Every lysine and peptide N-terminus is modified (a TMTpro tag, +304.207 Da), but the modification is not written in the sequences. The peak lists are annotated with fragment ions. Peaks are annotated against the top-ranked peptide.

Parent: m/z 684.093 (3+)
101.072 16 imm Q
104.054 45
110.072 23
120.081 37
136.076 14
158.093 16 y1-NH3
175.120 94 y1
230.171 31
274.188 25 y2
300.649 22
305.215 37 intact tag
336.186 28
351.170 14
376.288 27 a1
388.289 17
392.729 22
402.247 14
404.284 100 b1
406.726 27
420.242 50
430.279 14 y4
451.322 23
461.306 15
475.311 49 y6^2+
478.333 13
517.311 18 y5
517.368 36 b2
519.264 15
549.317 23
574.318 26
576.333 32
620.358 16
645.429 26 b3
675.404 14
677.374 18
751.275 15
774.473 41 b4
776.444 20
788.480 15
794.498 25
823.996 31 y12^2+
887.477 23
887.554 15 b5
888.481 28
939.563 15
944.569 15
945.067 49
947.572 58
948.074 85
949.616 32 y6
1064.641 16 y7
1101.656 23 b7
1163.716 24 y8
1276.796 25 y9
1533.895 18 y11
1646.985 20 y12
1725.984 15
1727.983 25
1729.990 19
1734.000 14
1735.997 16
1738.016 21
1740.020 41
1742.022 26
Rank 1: VIQEIVDKSGVVR
Assignment confidence: near certain, 99%
Modified residues: only the fixed ones
Monoisotopic mass: 2049.2443 Da
Bond coverage: 11 of 12
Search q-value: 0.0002
Precursor neutral mass: 2049.257 Da
Order not shown by the fragments: G10-V11

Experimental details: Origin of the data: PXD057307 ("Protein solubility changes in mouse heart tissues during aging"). Species sampled: Mus musculus. Experimental condition: material: heart tissue; fraction: 31. Enzyme used for proteolysis: trypsin. These are HCD spectra acquired on Q Exactive HF.